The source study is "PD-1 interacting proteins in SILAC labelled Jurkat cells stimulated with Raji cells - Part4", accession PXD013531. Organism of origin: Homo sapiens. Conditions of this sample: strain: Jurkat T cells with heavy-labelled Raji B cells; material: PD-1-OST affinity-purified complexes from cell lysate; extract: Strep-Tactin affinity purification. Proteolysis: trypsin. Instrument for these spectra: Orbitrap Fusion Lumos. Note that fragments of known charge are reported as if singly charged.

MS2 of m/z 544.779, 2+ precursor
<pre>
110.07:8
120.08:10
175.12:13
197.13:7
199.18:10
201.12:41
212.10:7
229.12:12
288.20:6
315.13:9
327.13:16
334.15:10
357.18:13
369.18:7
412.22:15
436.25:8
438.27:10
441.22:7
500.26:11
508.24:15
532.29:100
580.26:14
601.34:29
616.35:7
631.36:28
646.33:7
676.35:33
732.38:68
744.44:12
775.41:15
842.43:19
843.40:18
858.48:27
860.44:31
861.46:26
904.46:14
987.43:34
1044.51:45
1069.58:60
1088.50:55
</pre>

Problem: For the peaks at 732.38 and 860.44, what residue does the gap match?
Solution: The spacing of 128.06 matches glutamine (Q), whose residue mass is 128.06.

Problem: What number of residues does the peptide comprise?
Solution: 9 residues.

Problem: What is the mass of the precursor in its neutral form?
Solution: Take the m/z, subtract 1.00728, multiply what remains by 2, and you get 1087.543 Da.

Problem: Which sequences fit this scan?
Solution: DLQMNQALR (confident, 99%)

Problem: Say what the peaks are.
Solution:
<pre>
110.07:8 none
120.08:10 none
175.12:13 y1+
197.13:7 none
199.18:10 none
201.12:41 a2+
212.10:7 none
229.12:12 b2+
288.20:6 y2+
315.13:9 none
327.13:16 none
334.15:10 none
357.18:13 b3+
369.18:7 none
412.22:15 none
436.25:8 none
438.27:10 none
441.22:7 none
500.26:11 none
508.24:15 none
532.29:100 none
580.26:14 none
601.34:29 y5+
616.35:7 none
631.36:28 none
646.33:7 none
676.35:33 none
732.38:68 y6+
744.44:12 none
775.41:15 none
842.43:19 none
843.40:18 none
858.48:27 none
860.44:31 y7+
861.46:26 none
904.46:14 none
987.43:34 none
1044.51:45 none
1069.58:60 none
1088.50:55 none
</pre>

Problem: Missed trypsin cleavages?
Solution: No missed sites.

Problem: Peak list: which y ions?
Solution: y1, y2, y5, y6 and y7.

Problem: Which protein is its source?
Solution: TRAF3-interacting JNK-activating modulator (TRAF3IP3, Q9Y228), residues 357 to 365.